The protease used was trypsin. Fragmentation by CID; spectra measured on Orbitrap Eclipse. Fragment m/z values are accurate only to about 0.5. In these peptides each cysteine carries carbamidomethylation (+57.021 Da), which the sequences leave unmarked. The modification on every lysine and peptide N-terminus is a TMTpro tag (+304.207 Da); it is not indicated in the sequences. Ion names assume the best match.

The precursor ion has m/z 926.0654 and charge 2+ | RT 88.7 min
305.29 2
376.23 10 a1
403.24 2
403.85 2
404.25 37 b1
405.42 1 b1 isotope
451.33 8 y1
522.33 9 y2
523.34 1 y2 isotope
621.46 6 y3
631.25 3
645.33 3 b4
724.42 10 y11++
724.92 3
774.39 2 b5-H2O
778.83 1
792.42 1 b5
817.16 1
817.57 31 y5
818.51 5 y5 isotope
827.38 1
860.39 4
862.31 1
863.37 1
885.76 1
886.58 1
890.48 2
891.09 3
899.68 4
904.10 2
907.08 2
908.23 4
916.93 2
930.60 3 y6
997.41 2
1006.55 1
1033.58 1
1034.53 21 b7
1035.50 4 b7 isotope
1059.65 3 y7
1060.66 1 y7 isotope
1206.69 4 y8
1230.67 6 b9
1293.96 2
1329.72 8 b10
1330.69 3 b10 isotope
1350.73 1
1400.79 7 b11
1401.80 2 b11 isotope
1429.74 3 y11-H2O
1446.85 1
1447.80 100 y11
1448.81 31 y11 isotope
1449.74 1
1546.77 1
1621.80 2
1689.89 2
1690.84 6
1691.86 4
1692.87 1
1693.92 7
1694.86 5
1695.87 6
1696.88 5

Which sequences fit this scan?
VPGSFELPVVAK - 0.99

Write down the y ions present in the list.
y1, y2, y3, y5, y6, y7, y8 and y11.

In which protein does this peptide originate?
6,7-dimethyl-8-ribityllumazine synthase (ribH, A0A291Q3W8), residues 55 to 66.